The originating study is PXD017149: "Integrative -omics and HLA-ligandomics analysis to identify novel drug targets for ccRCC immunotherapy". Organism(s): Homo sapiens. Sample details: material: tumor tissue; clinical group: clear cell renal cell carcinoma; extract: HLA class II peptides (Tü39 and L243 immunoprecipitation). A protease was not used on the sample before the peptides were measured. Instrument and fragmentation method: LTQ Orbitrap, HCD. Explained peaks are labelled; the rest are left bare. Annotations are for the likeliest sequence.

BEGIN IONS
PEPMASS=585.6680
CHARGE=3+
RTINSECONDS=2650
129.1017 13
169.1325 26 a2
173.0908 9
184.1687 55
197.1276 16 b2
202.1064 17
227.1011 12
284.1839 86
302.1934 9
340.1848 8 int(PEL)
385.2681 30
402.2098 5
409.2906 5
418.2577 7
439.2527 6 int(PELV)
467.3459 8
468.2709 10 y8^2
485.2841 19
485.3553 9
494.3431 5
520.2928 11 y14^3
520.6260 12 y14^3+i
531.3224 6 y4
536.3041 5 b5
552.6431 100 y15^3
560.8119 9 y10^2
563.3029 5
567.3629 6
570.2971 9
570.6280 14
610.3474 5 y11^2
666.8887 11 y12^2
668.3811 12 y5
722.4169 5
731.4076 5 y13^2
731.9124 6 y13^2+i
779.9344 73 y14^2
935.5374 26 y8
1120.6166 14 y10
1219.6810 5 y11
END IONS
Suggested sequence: VPPELVGQPAVHLKRD
How sure: confident, 99%
Monoisotopic mass: 1753.9839 Da; Precursor error: -1.0 ppm; Source protein: Calpain-1 catalytic subunit (CAPN1, P07384); Residues: 448-463; Species: Homo sapiens; Stretches of unproven order: G7-Q8, P9-V11, L13-D16